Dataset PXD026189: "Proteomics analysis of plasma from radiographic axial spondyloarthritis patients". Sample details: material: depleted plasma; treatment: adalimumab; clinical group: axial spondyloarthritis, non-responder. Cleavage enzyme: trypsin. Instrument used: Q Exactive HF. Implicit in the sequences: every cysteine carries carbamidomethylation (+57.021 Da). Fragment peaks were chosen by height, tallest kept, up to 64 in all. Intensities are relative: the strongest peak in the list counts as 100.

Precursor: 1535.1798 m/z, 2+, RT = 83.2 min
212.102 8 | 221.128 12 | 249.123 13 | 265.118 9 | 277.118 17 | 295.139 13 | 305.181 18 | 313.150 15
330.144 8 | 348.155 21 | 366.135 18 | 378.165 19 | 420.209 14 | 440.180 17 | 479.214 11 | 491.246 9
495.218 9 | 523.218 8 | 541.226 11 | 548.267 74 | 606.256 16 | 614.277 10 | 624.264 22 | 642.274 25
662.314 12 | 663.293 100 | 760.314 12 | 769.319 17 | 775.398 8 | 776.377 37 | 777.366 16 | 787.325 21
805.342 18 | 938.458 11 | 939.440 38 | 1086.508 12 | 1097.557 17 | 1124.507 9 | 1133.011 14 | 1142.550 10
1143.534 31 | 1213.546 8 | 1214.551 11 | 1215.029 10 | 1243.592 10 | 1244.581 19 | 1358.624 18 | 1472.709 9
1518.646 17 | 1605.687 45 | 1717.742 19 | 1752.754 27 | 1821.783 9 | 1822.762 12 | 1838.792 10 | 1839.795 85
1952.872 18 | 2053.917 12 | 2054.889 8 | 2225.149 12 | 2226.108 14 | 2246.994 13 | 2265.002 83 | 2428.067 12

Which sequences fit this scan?
1) YTTFEYPNTISFSCNTGFYLN(+0.98)GADSAK (prob. 99%)

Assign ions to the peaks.
212.102: int(PN), 221.128: int(TF-CO), 249.123: int(TF), 265.118: b2, 277.118: int(FE), 295.139: int(PNT-H2O), 305.181: y3, 313.150: int(PNT), 348.155: b3-H2O, 378.165: int(TFE), 420.209: y4, 440.180: int(FEY), 479.214: int(TTFE), 491.246: y5, 495.218: b4-H2O, 541.226: int(TFEY), 548.267: y6, 624.264: b5-H2O, 642.274: b5, 663.293: y7, 776.377: y8, 787.325: b6-H2O, 805.342: b6, 939.440: y9, 1086.508: y10, 1124.507: y21-NH3++, 1133.011: y21++, 1143.534: y11, 1213.546: b10-NH3, 1214.551: y22++, 1244.581: y12, 1358.624: y13, 1518.646: y14, 1605.687: y15, 1752.754: y16, 1821.783: y17-H2O, 1822.762: y17-NH3, 1839.795: y17, 1952.872: y18, 2053.917: y19, 2246.994: y21-H2O, 2265.002: y21, 2428.067: y22